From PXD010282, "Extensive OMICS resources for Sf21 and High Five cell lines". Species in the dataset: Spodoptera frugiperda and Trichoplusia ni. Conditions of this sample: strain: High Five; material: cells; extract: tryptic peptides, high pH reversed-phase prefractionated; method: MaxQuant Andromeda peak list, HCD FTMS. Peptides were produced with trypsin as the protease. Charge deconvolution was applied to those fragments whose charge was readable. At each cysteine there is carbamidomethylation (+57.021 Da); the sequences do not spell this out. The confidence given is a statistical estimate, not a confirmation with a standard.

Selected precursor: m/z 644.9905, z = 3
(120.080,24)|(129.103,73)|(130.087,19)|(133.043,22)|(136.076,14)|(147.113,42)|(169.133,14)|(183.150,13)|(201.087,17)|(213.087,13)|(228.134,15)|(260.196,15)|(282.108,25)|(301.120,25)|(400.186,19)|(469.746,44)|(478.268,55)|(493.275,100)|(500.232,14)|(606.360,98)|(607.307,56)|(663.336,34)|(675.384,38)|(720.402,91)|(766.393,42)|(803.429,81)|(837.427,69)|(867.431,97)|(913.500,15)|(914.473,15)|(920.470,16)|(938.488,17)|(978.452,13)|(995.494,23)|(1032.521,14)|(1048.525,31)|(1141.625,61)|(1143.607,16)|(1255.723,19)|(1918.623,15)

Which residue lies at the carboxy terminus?
K = lysine.

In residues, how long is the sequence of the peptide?
It contains 17 residues.

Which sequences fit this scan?
[Gln->pyro-Glu]-QGKPVICATQM[Oxidation]LESMIK (99%)

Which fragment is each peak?
493.275 b5; 606.360 b6; 867.431 y7; 720.402 y6; 803.429 y7-CH4SO; 129.103 y1-H2O; 837.427 b8; 607.307 y5; 478.268 y4; 469.746 b9(2+); 766.393 b7; 147.113 y1; 1048.525 b10-H2O; 995.494 y8; 133.043 C(cam) immonium; 130.087 y1-NH3; 938.488 b9; 920.470 b9-H2O; 260.196 y2; 978.452 y8-NH3

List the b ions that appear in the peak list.
b5, b6, b7, b8 and b9.

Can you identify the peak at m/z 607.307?
For m/z 607.307, the assignment is y5: the last 5 residues (ESMIK), charge 1+.

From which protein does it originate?
Pyruvate kinase (LOC113500423, A0A7E5W8P4, Trichoplusia ni), residues 325 to 341.

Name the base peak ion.
Identity of m/z 493.275: b5 - the first 5 residues (QGKPV), charge 1+.